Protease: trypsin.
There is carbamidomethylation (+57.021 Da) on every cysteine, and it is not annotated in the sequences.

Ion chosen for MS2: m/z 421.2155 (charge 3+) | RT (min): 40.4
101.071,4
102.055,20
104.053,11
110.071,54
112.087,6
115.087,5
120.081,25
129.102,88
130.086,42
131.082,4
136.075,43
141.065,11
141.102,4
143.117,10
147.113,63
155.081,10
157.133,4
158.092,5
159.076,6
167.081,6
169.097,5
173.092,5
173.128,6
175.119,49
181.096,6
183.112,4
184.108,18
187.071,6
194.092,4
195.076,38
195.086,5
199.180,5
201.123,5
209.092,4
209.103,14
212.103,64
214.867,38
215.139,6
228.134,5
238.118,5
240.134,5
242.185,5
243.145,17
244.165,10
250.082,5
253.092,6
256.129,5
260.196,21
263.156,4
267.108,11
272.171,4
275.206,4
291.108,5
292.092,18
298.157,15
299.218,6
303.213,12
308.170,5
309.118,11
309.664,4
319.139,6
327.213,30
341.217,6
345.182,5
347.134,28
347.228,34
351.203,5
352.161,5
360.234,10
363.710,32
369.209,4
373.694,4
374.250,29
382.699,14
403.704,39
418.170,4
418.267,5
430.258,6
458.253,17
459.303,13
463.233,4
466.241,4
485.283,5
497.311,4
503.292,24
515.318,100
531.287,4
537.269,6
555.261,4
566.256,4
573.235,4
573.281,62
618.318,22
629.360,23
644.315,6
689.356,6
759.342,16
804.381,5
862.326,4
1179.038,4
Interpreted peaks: b5 573.281 | y1 175.119 | b3 327.213 | y3 374.250 | y4 503.292 | y5 618.318 | Imm-E 102.055 | y4-H2O^2 243.145 | b4 458.253 | b7 759.342 | y2 303.213 | Imm-M 104.053 | y6 689.356 | a4 430.258 | a3 299.218 | b6 644.315 | Imm-R-NH3 112.087 | y6^2 345.182 | y7 804.381 | y1-NH3 158.092 | y4-H2O 485.283 | y5^2 309.664
Proposed peptide: RGLMDADEAKR, probability 99%
Chemical formula: C50H88N18O18S
Calculated mass: 1260.6245 Da
Share of listed intensity explained: 24%
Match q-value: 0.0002
Residues the ladder does not order: R1-L3